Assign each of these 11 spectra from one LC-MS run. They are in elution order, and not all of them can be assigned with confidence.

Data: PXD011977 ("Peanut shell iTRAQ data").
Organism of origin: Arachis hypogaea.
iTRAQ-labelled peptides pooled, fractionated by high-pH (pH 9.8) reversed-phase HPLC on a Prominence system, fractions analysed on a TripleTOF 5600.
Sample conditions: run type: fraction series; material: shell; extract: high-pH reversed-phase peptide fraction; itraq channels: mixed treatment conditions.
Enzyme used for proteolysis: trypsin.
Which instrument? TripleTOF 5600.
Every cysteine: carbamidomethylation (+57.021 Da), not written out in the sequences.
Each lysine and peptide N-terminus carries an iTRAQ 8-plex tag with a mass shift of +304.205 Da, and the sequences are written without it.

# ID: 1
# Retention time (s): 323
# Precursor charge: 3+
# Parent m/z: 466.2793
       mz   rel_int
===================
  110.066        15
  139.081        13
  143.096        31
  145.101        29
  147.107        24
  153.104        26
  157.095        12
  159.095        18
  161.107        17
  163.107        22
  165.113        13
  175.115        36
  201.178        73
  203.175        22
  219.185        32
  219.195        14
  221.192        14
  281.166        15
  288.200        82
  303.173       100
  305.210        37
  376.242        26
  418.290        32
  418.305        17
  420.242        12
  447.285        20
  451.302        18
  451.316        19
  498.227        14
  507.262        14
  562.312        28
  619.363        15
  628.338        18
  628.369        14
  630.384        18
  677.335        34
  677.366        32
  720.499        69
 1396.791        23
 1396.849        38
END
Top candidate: AADDLRK
Confidence in the match: very likely
Mods: only the fixed ones | Theoretical neutral mass: 1395.8295 Da | Bonds covered: 4 of 6
Peak annotations:
720.50,y(3)
305.21,cleaved tag
677.34,b(4)
562.31,b(3)
447.29,b(2)
451.32,y(1)

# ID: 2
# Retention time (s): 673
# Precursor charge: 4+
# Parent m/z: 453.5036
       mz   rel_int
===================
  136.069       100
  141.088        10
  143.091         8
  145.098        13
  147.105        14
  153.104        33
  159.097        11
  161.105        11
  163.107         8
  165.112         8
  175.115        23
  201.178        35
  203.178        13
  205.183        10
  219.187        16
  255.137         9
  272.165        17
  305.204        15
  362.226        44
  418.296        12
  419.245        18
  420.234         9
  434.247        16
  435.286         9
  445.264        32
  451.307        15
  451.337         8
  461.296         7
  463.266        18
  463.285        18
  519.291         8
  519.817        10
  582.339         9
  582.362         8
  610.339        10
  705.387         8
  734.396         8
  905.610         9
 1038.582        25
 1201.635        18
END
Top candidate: GTFYGNYKPR
Confidence in the match: very likely
Mods: only the fixed ones | Theoretical neutral mass: 1809.9987 Da | Bonds covered: 3 of 9
Peak annotations:
445.26,b(2)-H2O
1038.58,y(6)
463.29,b(2)
610.34,b(3)
435.29,a(2)
582.36,a(3)

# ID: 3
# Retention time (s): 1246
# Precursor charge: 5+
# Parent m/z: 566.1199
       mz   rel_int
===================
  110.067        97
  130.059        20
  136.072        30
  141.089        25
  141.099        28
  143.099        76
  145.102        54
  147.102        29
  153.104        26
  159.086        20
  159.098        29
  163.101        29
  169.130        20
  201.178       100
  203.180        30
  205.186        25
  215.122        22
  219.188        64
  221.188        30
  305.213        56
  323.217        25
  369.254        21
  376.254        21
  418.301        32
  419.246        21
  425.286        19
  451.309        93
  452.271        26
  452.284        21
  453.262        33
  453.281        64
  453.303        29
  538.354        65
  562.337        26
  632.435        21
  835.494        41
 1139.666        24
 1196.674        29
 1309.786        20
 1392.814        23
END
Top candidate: KWTDGLTLQHFDTHSK
Confidence in the match: very likely
Mods: only the fixed ones | Theoretical neutral mass: 2825.5592 Da | Bonds covered: 5 of 15
Peak annotations:
538.35,y(2)
305.21,cleaved tag
1196.67,b(5)
453.30,b(2)-H2O(2+)
1139.67,b(4)
1392.81,b(7)-H2O
369.25,b(1)(2+)
1309.79,b(6)

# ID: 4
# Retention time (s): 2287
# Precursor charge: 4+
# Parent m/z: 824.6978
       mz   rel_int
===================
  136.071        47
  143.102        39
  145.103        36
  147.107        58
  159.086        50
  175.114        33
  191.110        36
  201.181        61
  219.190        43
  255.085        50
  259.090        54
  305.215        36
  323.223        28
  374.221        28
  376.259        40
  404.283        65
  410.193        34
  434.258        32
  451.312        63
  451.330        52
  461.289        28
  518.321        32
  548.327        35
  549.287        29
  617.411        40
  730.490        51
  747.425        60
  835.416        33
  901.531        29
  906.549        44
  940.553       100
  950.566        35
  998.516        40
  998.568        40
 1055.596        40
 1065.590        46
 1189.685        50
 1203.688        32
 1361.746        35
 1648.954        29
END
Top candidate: VGGVIGYDNTLWNGSVVAPADAPMRK
Confidence in the match: very likely
Mods: only the fixed ones | Theoretical neutral mass: 3294.7644 Da | Bonds covered: 8 of 25 | Protein: caffeoyl-CoA O-methyltransferase (Ahy_A10g049222, A0A445B6V5)
Peak annotations:
404.28,b(1)
451.31,y(1)
730.49,b(5)
1189.69,y(8)
1065.59,b(8)
906.55,y(5)
305.22,cleaved tag
950.57,b(7)
518.32,b(3)

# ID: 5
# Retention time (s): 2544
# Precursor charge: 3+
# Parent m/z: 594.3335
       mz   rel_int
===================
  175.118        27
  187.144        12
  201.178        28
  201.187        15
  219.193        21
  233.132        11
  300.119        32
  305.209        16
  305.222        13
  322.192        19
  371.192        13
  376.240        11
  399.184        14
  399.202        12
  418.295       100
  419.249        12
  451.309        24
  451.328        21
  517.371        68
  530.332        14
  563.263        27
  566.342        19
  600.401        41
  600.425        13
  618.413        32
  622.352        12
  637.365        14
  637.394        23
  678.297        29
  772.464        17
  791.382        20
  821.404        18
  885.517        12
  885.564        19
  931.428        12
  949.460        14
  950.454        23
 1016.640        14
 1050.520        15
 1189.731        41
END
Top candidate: LVTLTGTLDEQMR
Confidence in the match: near certain
Mods: only the fixed ones | Theoretical neutral mass: 1779.9707 Da | Bonds covered: 7 of 12 | Protein: K Homology domain-containing protein (Ahy_A09g042730, A0A444XRP0)
Peak annotations:
418.30,b(1)
517.37,b(2)
600.40,b(3)-H2O
618.41,b(3)
678.30,y(5)
175.12,y(1)
563.26,y(4)
791.38,y(6)
931.43,y(8)-H2O

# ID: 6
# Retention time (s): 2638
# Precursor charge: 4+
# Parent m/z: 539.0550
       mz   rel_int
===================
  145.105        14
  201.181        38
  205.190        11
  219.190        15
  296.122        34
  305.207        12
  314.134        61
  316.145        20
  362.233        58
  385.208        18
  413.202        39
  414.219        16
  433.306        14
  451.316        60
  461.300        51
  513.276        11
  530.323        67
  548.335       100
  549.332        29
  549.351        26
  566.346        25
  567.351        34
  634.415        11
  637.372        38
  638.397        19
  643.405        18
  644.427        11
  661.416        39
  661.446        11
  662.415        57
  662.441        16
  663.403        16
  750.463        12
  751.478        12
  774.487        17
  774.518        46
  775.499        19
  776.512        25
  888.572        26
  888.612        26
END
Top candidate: MLLMPVEPFEPNK
Confidence in the match: very likely
Mods: only the fixed ones | Theoretical neutral mass: 2152.1886 Da | Bonds covered: 3 of 12
Peak annotations:
548.34,y(2)-NH3
451.32,y(1)
662.42,b(3)
549.33,b(2)
433.31,y(1)-H2O
634.42,a(3)

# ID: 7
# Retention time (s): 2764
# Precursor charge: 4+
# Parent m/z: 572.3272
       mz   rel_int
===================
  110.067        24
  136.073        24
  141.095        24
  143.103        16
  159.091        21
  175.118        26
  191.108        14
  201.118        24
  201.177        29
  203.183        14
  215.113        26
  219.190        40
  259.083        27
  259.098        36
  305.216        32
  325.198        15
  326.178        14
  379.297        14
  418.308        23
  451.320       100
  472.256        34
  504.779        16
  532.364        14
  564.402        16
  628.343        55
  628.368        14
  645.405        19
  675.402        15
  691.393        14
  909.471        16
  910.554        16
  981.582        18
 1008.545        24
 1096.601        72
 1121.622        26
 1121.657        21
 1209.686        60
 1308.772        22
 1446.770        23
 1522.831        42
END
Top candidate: RVDGFEIPLDLVGVPAER
Confidence in the match: very likely
Mods: only the fixed ones | Theoretical neutral mass: 2285.2686 Da | Bonds covered: 7 of 17 | Protein: NAD-dependent epimerase/dehydratase domain-containing protein (Ahy_Scaffold1g107400, A0A444WVP5)
Peak annotations:
628.34,y(6)
472.26,y(4)
1121.62,b(7)
175.12,y(1)
1008.55,b(6)
1446.77,b(10)
504.78,b(6)(2+)
675.40,b(3)

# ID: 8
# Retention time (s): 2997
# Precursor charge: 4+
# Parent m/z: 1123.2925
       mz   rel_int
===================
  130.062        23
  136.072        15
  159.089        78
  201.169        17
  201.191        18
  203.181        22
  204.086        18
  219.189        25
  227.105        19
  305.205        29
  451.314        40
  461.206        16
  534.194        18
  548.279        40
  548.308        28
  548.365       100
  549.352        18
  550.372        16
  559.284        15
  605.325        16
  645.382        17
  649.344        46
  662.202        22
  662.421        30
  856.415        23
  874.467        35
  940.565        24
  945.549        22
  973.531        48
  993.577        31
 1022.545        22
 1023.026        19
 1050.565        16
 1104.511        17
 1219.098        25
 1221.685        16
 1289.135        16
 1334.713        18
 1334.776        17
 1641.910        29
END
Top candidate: GADTPQVFTIHGLWTDYNDGTWPECCNGPSFNPK
Confidence in the match: very likely
Mods: only the fixed ones | Theoretical neutral mass: 4489.0993 Da | Bonds covered: 11 of 33
Peak annotations:
548.37,y(2)
159.09,imm(W)
973.53,b(7)
649.34,b(4)
451.31,y(1)
874.47,b(6)
993.58,y(6)
662.42,y(3)
1641.91,b(13)
548.31,b(3)
1022.55,b(16)(2+)
227.11,internal PE
1334.71,b(10)
645.38,y(3)-NH3
1289.14,b(21)-NH3(2+)

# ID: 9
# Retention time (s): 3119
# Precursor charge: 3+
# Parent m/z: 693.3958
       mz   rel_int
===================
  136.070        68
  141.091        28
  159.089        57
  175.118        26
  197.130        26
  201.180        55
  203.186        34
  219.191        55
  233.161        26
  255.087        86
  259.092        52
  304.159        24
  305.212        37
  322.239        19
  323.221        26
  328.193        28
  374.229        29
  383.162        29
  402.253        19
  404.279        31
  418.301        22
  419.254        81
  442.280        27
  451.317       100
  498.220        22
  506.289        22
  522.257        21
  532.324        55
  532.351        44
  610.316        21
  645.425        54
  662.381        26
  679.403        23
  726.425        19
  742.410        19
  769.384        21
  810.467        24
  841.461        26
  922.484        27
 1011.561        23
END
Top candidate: HAAAAIGDLIYIYGGLR
Confidence in the match: very likely
Mods: only the fixed ones | Theoretical neutral mass: 2077.1627 Da | Bonds covered: 7 of 16
Peak annotations:
305.21,cleaved tag
328.19,b(4)(2+)
442.28,b(1)
841.46,y(7)
175.12,y(1)
1011.56,b(8)
506.29,b(8)(2+)
726.43,b(5)
402.25,y(4)

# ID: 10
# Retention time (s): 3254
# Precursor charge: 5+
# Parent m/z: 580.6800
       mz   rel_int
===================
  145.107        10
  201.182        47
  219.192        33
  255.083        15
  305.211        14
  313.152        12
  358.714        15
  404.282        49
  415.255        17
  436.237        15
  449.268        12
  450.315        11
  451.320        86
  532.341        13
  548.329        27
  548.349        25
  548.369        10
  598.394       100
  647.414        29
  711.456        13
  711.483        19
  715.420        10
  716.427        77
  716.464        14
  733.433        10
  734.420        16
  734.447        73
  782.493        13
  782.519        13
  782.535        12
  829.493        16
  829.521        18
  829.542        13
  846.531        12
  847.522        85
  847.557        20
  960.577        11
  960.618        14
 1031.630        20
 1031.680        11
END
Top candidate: SGVFGPYNYDELMGSLEGNEGFGR
Confidence in the match: toss-up
Could also be: MARDCVNGSGGGDGGGANSGGYFK, long shot
The evidence is split between these peptides.
Peak annotations (first sequence):
548.33,b(3)
734.42,b(5)-H2O
436.24,y(4)
305.21,cleaved tag
449.27,b(2)

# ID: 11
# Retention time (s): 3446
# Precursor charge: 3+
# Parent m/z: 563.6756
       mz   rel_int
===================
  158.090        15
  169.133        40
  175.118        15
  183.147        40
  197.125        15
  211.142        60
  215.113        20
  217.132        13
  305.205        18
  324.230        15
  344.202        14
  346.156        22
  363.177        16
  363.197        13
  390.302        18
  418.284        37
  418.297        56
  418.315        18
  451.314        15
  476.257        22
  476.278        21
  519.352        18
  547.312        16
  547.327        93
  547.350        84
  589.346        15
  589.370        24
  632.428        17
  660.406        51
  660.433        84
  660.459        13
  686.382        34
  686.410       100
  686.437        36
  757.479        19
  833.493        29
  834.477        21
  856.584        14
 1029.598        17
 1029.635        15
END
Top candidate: LELPVFPLIMGR
Confidence in the match: near certain
Mods: only the fixed ones | Theoretical neutral mass: 1688.0002 Da | Bonds covered: 8 of 11
Peak annotations:
686.41,y(6)
660.43,b(3)
418.30,b(1)
346.16,y(3)-NH3
476.26,y(4)
215.11,y(2)-NH3
757.48,b(4)
519.35,a(2)
390.30,a(1)
1029.60,y(9)
632.43,a(3)
363.18,y(3)
158.09,y(1)-NH3
175.12,y(1)
324.23,internal PLI
589.35,y(5)